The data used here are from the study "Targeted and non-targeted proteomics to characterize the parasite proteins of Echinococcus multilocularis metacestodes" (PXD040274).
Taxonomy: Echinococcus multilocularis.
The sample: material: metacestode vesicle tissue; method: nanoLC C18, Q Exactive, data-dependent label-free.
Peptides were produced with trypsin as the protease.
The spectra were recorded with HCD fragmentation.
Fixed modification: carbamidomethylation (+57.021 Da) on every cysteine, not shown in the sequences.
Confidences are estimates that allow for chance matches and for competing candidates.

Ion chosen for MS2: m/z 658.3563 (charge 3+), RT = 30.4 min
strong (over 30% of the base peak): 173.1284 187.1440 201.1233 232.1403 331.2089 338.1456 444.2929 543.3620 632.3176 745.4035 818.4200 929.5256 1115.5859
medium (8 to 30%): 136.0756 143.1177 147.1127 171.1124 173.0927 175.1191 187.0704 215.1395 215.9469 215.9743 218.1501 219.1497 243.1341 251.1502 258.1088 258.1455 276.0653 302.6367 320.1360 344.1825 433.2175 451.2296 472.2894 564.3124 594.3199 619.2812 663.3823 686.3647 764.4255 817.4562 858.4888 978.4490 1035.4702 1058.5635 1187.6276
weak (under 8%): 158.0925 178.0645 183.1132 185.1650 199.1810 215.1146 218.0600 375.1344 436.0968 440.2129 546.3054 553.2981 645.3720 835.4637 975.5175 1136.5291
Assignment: TITLEVEPSDSIENVKAK (prob. 0.60); or something unlisted (prob. 0.40)
Precursor neutral mass: 1972.047 Da
Fragment matches: y1 = 147.1127; y2 = 218.1501; y11 = 1187.6276; y11++ = 594.3199; b2 = 215.1395; y2-NH3 = 201.1233; a2 = 187.1440
Looks chimeric with: EAHILVTATGCCDVIVGR (3+), giving y1 = 175.1191; y2 = 232.1403; y3 = 331.2089; b3 = 338.1456; y4 = 444.2929; b4 = 451.2296; y5 = 543.3620; b5 = 564.3124; b6 = 663.3823; b7 = 764.4255; y7 = 818.4200; b8 = 835.4637; y8 = 978.4490; y9 = 1035.4702